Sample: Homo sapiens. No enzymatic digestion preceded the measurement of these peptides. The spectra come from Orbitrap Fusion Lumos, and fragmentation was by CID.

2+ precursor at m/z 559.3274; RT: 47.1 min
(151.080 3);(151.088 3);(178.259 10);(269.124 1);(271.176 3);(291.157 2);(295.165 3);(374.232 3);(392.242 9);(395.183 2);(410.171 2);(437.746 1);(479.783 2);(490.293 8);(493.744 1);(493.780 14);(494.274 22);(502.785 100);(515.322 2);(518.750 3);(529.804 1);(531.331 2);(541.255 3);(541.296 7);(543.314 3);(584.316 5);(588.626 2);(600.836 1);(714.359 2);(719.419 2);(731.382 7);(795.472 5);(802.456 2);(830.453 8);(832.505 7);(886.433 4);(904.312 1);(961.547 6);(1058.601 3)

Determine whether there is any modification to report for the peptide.
Nope.

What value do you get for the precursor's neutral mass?
1116.640 Da [(m/z − 1.00728) × 2].

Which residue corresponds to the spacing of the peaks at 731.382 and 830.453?
With a residue mass of 99.068, valine (V) matches the gap of 99.071.

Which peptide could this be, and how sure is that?
REAQVFVRL
Posterior probability: 0.99

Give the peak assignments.
mz,ion
269.12,b_2-NH3
271.18,y_2-NH3
493.78,b_8++
584.32,b_5
714.36,b_6-NH3
731.38,b_6
802.46,a_7
830.45,b_7
832.51,y_7
961.55,y_8

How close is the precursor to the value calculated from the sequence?
Theory gives m/z 559.3275; the error is then -0.1 ppm.

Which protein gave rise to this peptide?
Protein unc-13 homolog D (UNC13D, Q70J99), residues 1065 to 1073.

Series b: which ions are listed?
b5, b6, b7 and b8.